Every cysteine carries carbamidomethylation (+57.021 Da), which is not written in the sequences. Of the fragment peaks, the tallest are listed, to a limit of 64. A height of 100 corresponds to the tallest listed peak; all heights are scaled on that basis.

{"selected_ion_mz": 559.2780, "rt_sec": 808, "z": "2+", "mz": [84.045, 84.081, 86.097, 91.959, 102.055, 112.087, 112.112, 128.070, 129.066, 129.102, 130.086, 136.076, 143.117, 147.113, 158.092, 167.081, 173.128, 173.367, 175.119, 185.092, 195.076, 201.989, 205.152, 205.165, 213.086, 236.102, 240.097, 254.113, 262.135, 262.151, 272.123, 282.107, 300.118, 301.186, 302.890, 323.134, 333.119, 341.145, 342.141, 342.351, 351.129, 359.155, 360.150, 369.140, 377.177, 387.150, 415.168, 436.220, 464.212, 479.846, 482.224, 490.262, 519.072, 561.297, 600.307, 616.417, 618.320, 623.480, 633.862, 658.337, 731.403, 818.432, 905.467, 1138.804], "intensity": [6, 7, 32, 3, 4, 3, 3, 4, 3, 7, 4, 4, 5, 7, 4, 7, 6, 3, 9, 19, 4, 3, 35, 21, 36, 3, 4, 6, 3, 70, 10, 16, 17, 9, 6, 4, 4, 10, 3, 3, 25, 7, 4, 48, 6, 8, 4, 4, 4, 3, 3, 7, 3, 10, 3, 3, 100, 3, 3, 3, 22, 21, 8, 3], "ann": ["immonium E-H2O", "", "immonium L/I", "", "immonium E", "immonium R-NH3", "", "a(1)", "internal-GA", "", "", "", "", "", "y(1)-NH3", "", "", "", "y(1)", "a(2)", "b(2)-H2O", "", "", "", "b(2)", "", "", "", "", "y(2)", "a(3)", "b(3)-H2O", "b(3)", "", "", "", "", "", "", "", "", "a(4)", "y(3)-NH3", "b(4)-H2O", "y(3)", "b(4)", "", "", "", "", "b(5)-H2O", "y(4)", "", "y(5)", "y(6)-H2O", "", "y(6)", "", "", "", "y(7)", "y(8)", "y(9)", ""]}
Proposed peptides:
* (+26)-EGSSIGAIDSR [high, 85%]
* none of these [very low, 15%]
Modified residues: an acetaldehyde adduct on the N-terminus; Theoretical neutral mass: 1116.5411 Da; Share of listed intensity explained: 68%; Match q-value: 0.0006; Protein: Citrate synthase, mitochondrial (Cs, Q9CZU6); Location: 223-233; Taxon: Mus musculus; Measured neutral mass: 1116.541 Da

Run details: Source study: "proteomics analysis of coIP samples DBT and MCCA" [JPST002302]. organism=Mus musculus. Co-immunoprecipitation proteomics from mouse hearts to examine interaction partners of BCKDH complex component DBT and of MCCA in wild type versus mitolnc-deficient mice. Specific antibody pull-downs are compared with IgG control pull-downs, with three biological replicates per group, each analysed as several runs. Conditions of this sample: genotype: wild type; treatment: IgG control pull-down. Digested with trypsin. Instrument: Q Exactive, HCD.